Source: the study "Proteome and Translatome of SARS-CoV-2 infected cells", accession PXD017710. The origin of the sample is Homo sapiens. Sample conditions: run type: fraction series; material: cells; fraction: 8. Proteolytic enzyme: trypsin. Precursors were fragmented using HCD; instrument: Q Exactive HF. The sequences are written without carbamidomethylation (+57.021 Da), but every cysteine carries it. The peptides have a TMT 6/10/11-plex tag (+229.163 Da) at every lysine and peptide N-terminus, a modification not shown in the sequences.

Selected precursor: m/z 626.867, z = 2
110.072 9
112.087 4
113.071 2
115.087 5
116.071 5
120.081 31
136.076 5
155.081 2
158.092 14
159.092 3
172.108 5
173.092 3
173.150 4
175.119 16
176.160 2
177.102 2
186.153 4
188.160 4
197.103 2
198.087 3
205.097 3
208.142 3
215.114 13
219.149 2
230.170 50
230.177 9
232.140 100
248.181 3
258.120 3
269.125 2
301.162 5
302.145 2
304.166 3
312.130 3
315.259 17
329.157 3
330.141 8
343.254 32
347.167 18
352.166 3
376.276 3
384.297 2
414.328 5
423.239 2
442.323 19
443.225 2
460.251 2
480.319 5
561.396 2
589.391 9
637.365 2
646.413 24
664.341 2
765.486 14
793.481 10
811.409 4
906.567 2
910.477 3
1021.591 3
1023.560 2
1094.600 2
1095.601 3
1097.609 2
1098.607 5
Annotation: y2 232.140 | intact tag 230.170 | b1 343.254 | immonium F 120.081 | b4 646.413 | b2 442.323 | y3 347.167 | a1 315.259 | y1 175.119 | a5 765.486 | y1-NH3 158.092 | y2-NH3 215.114 | b5 793.481 | b3 589.391 | y3-NH3 330.141 | a2 414.328 | immonium R-NH3 112.087 | y7 811.409 | y3-H2O 329.157 | b7 1021.591 | y8 910.477 | int FGF 352.166 | y5++ 304.166 | int FG 205.097 | a3 561.396 | b6 906.567 | y4-NH3 443.225 | int FG-CO 177.102 | y6 664.341 | y4 460.251
Sequence: LVFGFLN(deam)GR
Certainty: 99%
Molecular formula: C57[13C]4H94N13[15N]O14
Theoretical neutral mass: 1251.7178 Da
Backbone bonds with an ion: 8 of 8
From protein: Purine nucleoside phosphorylase (PNP, P00491)
Position in protein: 68-76
Measured neutral mass: 1251.719 Da